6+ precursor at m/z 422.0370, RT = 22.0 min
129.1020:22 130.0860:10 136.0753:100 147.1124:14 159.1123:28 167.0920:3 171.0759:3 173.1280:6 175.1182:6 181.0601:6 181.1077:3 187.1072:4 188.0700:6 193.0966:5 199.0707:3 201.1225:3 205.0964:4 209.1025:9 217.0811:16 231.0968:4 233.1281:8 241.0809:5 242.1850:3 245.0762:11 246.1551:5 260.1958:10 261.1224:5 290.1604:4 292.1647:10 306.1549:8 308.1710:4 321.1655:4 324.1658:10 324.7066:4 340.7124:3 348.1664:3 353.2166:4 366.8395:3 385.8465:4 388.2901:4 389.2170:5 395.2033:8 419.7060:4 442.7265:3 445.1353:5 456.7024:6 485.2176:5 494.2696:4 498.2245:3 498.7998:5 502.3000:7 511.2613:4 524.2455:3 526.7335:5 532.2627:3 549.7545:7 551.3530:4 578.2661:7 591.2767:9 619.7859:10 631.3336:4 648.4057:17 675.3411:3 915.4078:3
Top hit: SVHAVHSH[Carbamidomethyl]ADGTSYDEEPYKIK [tentative, 45%]; alternatively SVHAVH[Carbamidomethyl]SHADGTSYDEEPYKIK [speculative, 20%]; alternatively SVHAVHSHAD[Carbamidomethyl]GTSYDEEPYKIK [speculative, 10%]
Measured neutral mass: 2526.178 Da
Fragment matches for the leading candidate: y1-H2O = 129.1020; y1-NH3 = 130.0860; imm Y = 136.0753; y1 = 147.1124; a2 = 159.1123; int. HA-CO = 181.1077; b2 = 187.1072; int. HA = 209.1025; int. DE-CO = 217.0811; int. PY-CO = 233.1281; y2-H2O = 242.1850; int. DE = 245.0762; y2 = 260.1958; int. PY = 261.1224; int. YK = 292.1647; b3-H2O = 306.1549; int. VHA = 308.1710; b3 = 324.1658; y5++ = 324.7066; b10+++ = 366.8395; b11+++ = 385.8465; y3 = 388.2901; int. PYK = 389.2170; b4 = 395.2033; b5 = 494.2696; int. PYKI = 502.3000; y8++ = 511.2613; b10++ = 549.7545; y4 = 551.3530; b11++ = 578.2661; b12-H2O++ = 619.7859; b6 = 631.3336; y5 = 648.4057

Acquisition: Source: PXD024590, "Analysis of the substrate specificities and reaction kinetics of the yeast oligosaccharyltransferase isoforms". Sample species: Saccharomyces cerevisiae. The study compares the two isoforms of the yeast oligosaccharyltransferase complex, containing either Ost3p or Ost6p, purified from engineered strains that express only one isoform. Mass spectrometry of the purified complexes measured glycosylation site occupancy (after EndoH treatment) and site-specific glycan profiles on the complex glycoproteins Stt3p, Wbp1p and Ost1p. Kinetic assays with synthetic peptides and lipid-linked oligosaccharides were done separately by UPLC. Recorded for this sample: strain: BY4742 derivative; material: purified oligosaccharyltransferase complex; genotype: OST3 complex only (ost6 deletion, OST3 overexpression, OST4-1D4 tag); extract: tryptic peptides, EndoH deglycosylated. Peptides were produced with trypsin as the protease. The measurements used Q Exactive as the mass spectrometer and HCD for fragmentation.